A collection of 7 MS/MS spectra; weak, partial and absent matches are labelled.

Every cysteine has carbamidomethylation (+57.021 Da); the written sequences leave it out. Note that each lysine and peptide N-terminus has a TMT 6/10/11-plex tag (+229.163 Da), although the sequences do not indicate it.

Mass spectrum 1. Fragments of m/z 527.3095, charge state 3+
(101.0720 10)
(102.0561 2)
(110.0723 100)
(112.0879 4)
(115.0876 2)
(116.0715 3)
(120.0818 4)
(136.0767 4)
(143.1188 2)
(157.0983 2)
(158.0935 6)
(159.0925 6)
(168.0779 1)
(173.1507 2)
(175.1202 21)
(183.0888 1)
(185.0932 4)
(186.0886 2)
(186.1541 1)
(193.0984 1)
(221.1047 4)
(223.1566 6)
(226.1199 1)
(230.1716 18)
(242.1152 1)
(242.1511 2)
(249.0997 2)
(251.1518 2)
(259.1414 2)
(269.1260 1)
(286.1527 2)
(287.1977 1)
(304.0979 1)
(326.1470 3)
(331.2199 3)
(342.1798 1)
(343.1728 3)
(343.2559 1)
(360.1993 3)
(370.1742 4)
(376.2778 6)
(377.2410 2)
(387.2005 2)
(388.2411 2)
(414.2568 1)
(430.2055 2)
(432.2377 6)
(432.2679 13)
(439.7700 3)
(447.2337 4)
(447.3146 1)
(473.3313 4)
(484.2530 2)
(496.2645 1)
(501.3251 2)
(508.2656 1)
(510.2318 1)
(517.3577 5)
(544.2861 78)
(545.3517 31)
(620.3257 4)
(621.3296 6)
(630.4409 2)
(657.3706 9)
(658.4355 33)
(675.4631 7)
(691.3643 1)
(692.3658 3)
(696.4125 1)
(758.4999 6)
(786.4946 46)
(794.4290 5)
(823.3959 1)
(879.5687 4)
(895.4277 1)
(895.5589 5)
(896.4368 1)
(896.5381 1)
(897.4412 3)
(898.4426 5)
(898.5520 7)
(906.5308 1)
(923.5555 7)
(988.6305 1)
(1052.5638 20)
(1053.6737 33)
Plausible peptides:
1) TTILQHIPSGQR	very high
Mods: only the fixed ones | Intensity explained: 71% | Bond coverage: 10 of 11 | Source protein: Argininosuccinate synthase (argG, Q0JY61)
Fragment ions: 175.1202 = y1, 360.1993 = y3, 447.2337 = y4, 544.2861 = y5, 657.3706 = y6, 794.4290 = y7, 331.2199 = b1, 432.2679 = b2, 545.3517 = b3, 658.4355 = b4, 786.4946 = b5, 923.5555 = b6, 158.0935 = y1-NH3, 286.1527 = y2-NH3, 343.1728 = y3-NH3, 430.2055 = y4-NH3, 414.2568 = b2-H2O, 906.5308 = b6-NH3, 517.3577 = a3, 630.4409 = a4, 758.4999 = a5, 895.5589 = a6, 157.0983 = int(PS-CO), 185.0932 = int(PS), 186.0886 = int(GQ), 223.1566 = int(HI-CO), 242.1152 = int(PSG), 242.1511 = int(LQ), 251.1518 = int(HI), 370.1742 = int(PSGQ), 101.0720 = Imm-Q, 110.0723 = Imm-H, 112.0879 = Imm-R-NH3, 230.1716 = tag ion

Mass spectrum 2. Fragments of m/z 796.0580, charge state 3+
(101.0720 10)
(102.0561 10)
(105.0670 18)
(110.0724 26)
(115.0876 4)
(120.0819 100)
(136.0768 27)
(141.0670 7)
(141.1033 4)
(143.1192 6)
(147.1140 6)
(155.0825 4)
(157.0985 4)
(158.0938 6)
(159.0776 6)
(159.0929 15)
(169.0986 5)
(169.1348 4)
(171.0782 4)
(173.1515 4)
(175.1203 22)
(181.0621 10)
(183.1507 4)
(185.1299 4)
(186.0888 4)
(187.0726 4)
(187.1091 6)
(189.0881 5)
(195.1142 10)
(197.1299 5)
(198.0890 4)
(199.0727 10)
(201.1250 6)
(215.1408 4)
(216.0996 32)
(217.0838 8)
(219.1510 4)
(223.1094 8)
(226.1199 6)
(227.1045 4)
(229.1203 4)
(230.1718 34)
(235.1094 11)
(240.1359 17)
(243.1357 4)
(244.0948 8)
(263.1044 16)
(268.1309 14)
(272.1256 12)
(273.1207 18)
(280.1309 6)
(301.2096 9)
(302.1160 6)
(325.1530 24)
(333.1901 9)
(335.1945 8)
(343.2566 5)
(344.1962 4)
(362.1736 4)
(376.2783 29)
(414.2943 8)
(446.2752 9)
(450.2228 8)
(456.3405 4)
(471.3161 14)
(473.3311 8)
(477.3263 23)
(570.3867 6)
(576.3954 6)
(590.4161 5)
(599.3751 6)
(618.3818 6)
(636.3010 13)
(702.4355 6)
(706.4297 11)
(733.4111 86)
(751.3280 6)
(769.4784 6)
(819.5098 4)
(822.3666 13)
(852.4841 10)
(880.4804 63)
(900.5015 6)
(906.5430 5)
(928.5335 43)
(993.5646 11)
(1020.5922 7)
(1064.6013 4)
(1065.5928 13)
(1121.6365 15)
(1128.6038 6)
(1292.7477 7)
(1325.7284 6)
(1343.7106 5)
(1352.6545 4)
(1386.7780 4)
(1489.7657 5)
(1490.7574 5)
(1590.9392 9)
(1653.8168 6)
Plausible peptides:
1) ALGFDFVASEGNVADWDSTR	low
Fragment ions: 175.1203 = y1, 301.2096 = b1, 414.2943 = b2, 471.3161 = b3, 618.3818 = b4, 733.4111 = b5, 880.4804 = b6, 158.0938 = y1-NH3, 852.4841 = a6, 362.1736 = int(DFV), 102.0561 = Imm-E, 120.0819 = Imm-F, 159.0929 = Imm-W, 230.1718 = tag ion

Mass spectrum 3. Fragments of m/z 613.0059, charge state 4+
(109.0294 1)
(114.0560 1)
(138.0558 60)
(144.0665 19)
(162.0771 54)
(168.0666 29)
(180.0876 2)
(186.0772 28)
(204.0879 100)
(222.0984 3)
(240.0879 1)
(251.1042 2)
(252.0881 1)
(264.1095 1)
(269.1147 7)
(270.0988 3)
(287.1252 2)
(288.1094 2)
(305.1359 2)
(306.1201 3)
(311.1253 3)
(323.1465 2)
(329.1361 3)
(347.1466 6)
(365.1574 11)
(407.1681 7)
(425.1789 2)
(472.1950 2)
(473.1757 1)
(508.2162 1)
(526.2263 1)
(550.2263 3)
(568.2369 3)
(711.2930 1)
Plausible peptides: none found

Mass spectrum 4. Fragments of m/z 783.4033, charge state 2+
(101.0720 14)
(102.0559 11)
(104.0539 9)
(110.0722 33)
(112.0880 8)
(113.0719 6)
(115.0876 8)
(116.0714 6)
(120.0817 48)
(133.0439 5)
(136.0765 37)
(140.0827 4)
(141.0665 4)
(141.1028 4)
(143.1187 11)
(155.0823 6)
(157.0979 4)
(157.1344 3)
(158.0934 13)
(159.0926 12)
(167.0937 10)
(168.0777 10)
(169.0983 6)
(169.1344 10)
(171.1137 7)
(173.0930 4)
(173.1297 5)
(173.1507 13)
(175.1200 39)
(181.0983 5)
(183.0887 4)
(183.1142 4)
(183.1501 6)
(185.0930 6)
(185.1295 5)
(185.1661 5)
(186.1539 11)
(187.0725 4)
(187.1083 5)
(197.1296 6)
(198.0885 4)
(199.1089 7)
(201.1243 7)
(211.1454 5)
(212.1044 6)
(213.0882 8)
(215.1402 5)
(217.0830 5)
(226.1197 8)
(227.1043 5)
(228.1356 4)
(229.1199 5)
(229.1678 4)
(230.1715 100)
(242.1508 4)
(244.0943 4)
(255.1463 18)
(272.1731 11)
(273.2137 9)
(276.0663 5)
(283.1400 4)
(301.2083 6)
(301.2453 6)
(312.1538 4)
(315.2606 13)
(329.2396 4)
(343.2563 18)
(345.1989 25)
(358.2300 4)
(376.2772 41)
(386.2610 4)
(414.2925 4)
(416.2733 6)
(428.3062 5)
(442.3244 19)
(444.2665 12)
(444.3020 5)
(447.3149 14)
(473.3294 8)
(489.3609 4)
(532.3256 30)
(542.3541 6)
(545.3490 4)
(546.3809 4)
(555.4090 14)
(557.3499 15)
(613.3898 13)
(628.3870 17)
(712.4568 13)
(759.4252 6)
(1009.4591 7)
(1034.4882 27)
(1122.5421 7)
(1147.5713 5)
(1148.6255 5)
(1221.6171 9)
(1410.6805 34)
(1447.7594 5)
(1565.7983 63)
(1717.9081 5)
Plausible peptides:
1) DVLAMCDLFPR	high
Mods: only the fixed ones | Intensity explained: 42% | Bond coverage: 9 of 10 | Source protein: 2-Aminobenzoate-CoA ligase (abmG, Q0K8X5)
Fragment ions: 175.1200 = y1, 272.1731 = y2, 532.3256 = y4, 1009.4591 = y8, 1122.5421 = y9, 1221.6171 = y10, 345.1989 = b1, 444.2665 = b2, 557.3499 = b3, 628.3870 = b4, 759.4252 = b5, 1034.4882 = b7, 1147.5713 = b8, 158.0934 = y1-NH3, 255.1463 = y2-NH3, 416.2733 = a2, 1565.7983 = p, 104.0539 = Imm-M, 112.0880 = Imm-R-NH3, 120.0817 = Imm-F, 133.0439 = Imm-C(cam), 230.1715 = tag ion

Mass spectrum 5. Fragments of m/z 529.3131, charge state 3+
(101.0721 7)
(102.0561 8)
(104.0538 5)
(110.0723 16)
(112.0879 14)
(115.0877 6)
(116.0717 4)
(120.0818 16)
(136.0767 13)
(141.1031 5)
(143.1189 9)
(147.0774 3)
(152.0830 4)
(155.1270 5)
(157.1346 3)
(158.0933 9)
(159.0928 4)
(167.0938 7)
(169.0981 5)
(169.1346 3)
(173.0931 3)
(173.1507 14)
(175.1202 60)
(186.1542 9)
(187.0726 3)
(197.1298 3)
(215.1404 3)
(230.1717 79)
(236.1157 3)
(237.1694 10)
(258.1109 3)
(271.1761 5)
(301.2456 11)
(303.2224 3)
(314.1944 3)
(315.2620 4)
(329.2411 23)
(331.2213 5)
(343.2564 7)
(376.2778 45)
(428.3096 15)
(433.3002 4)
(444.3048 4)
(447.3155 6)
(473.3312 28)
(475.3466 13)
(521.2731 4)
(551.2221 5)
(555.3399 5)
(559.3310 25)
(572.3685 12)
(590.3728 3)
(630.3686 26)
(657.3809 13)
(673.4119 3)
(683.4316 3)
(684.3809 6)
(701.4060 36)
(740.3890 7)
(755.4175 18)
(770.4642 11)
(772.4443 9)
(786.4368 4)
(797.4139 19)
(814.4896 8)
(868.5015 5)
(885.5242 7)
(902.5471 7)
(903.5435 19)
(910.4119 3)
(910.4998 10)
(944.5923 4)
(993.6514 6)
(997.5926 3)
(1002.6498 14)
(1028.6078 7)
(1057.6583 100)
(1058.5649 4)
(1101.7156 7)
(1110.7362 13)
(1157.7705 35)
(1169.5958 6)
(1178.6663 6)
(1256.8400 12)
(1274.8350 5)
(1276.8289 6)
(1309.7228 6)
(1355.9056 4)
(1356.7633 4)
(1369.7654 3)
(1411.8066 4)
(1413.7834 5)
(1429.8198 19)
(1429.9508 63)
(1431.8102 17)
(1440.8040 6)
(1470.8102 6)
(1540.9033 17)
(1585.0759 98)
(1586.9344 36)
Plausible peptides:
1) TIDAALAEQIRR	high
Mods: only the fixed ones | Intensity explained: 28% | Bond coverage: 9 of 11 | Source protein: Adenine deaminase (H16_A1014, Q0KCW5)
Fragment ions: 175.1202 = y1, 572.3685 = y4, 772.4443 = y6, 331.2213 = b1, 444.3048 = b2, 559.3310 = b3, 630.3686 = b4, 701.4060 = b5, 814.4896 = b6, 885.5242 = b7, 1411.8066 = b11, 158.0933 = y1-NH3, 314.1944 = y2-NH3, 555.3399 = y4-NH3, 684.3809 = y5-NH3, 755.4175 = y6-NH3, 868.5015 = y7-NH3, 303.2224 = a1, 673.4119 = a5, 101.0721 = Imm-Q, 102.0561 = Imm-E, 112.0879 = Imm-R-NH3, 230.1717 = tag ion

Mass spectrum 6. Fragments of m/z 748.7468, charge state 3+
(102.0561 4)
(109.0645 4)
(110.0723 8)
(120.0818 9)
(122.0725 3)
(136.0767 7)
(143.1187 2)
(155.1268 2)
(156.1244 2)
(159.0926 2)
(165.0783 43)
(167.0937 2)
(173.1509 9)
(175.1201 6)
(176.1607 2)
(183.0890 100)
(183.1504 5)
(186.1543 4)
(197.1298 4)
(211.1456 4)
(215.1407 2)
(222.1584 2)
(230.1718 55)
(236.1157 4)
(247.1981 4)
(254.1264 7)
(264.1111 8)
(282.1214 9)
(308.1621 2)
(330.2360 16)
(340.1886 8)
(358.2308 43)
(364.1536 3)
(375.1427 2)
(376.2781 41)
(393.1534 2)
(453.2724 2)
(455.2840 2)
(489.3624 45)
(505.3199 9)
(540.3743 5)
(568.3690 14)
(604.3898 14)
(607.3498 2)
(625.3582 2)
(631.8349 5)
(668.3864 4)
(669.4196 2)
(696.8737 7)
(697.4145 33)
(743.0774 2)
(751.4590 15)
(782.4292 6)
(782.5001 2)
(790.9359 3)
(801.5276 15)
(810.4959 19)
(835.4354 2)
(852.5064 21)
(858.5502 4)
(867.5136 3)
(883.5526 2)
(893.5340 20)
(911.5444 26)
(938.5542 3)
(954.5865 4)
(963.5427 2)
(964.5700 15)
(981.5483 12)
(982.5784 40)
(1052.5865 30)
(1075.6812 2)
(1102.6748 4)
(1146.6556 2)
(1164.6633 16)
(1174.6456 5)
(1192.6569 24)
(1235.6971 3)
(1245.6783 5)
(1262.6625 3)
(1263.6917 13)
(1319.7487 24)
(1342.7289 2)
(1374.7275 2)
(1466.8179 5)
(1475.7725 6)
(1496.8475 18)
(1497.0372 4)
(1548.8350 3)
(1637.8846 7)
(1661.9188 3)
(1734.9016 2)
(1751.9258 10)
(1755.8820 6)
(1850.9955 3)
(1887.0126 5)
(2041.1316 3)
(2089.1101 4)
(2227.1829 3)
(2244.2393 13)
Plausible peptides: no peptide assigned

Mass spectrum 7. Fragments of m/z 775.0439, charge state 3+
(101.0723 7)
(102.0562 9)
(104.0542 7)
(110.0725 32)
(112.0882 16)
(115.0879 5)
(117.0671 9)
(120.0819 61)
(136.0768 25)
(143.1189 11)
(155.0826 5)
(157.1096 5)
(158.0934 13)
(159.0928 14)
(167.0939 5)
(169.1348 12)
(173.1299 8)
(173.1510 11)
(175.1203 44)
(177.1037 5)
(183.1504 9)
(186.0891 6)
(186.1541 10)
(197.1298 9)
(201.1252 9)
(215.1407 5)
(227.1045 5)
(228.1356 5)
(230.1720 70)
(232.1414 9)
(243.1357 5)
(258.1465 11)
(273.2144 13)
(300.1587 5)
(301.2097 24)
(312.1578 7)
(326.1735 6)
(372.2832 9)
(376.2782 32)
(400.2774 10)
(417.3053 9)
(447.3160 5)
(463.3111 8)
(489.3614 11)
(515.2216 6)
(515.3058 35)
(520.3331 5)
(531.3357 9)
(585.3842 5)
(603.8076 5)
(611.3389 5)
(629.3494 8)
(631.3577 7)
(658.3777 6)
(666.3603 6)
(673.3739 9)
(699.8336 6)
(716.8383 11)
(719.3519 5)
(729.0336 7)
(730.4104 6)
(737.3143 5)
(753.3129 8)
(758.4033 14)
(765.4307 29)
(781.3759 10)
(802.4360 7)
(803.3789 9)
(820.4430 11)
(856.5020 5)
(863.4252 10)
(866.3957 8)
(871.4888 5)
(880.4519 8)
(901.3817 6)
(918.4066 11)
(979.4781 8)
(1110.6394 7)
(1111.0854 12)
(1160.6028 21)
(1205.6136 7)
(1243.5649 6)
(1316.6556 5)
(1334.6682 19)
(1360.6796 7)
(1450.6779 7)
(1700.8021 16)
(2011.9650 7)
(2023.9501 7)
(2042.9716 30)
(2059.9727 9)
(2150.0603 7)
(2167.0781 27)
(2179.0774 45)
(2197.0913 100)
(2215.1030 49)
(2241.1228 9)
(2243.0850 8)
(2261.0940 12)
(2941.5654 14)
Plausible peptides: no confident match

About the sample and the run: This sample is of Cupriavidus necator H16 origin. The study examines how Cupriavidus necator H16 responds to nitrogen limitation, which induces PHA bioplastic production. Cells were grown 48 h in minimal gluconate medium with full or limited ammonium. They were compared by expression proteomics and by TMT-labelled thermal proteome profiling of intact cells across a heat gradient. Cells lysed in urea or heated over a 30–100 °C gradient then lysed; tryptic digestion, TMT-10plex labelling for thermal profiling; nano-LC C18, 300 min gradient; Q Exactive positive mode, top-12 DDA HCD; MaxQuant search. Digestion was done with trypsin. Note that the instrument was Q Exactive. Peaks come from MaxQuant's processed lists, in which most multiply charged fragments are given as 1+.